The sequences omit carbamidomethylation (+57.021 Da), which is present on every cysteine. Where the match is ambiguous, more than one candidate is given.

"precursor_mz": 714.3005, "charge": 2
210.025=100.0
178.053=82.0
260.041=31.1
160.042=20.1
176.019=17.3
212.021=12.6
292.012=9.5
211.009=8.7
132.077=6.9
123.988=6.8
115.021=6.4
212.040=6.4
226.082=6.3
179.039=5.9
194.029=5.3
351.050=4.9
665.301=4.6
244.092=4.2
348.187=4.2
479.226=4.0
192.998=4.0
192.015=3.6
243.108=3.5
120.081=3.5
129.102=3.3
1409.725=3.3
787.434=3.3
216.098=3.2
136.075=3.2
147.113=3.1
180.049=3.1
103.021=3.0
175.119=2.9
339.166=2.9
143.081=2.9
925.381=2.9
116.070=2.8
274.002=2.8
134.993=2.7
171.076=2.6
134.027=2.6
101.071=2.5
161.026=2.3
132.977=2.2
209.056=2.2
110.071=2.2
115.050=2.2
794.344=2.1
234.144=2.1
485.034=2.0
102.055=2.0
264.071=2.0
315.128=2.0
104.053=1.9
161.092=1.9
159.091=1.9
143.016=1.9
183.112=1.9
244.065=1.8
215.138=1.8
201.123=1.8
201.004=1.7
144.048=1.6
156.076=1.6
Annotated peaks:
y1 +K: 147.113
y2 +S: 234.144
y3 +N: 348.187
y4 +M: 479.226
y5 +W: 665.301
y6 +E: 794.344
y7 +M: 925.381
y1-H2O: 129.102
b2-H2O: 171.076
a2: 161.092
imm E: 102.055
imm M: 104.053
imm W: 159.091
Top hit: STNEAMEWMNSK
Confidence: fairly high, 90%
Modified residues: none
Precursor error: +0.5 ppm
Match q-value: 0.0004
From protein: Heat shock 70 kDa protein 4 (Hspa4, Q61316)
Location: 738-749
Neutral mass: 1426.586 Da

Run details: The analysed material came from Mus musculus. The sample: strain: C57BL/6J; material: testis; time: 8 weeks of age; extract: calmodulin immunoprecipitation eluate. The proteins had been digested by trypsin. Instrument: Q Exactive HF. Fragment peaks have been charge-reduced to 1+ wherever their charge could be determined.